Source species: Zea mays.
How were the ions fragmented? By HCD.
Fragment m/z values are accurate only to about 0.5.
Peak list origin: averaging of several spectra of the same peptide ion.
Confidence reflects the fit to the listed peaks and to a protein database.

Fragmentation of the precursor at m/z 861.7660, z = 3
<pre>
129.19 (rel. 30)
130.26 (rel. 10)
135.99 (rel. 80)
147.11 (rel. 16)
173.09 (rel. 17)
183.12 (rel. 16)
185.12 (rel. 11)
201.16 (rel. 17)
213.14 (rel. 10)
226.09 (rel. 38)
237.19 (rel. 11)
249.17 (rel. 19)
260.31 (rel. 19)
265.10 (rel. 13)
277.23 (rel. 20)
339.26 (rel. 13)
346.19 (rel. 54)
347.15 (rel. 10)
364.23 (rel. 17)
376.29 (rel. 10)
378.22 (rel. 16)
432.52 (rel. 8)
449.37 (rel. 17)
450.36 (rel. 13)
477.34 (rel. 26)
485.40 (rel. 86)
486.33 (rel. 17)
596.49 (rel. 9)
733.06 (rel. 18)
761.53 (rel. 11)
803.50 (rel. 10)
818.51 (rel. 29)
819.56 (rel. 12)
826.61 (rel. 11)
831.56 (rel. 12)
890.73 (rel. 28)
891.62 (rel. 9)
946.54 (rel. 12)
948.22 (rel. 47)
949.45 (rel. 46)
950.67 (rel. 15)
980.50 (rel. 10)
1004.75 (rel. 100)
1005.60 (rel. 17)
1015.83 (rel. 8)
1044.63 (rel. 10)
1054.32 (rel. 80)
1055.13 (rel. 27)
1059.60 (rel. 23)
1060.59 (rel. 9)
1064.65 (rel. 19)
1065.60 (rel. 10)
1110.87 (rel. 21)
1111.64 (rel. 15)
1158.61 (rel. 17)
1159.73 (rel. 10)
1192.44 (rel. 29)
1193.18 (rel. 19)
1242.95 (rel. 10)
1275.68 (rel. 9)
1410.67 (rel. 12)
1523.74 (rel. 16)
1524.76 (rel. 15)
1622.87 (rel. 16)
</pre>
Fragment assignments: 147.11 is y1 | 260.31 is y2 | 485.40 is y4 | 761.53 is y6 | 818.51 is y7 | 1064.65 is y9 | 733.06 is y12^2+ | 890.73 is y15^2+ | 948.22 is y16^2+ | 1004.75 is y17^2+ | 1054.32 is y18^2+ | 1110.87 is y19^2+ | 1192.44 is y20^2+ | 1242.95 is y21^2+ | 201.16 is b2 | 364.23 is b3 | 477.34 is b4 | 1275.68 is b11 | 129.19 is y1-H2O | 596.49 is y5-H2O | 346.19 is b3-H2O | 449.37 is a4 | 135.99 is immonium Y | 486.33 is y4 M+1 | 819.56 is y7 M+1 | 1065.60 is y9 M+1
Putative peptide: VTYLVLDEADRMLDMGFEPQIK, probability 99%
Modified residues: none | Molecular formula: C115H183N27O36S2 | Order not fixed by the main ion series: E8-D10, M12-L13, D14-M15, F17-E18, P19-Q20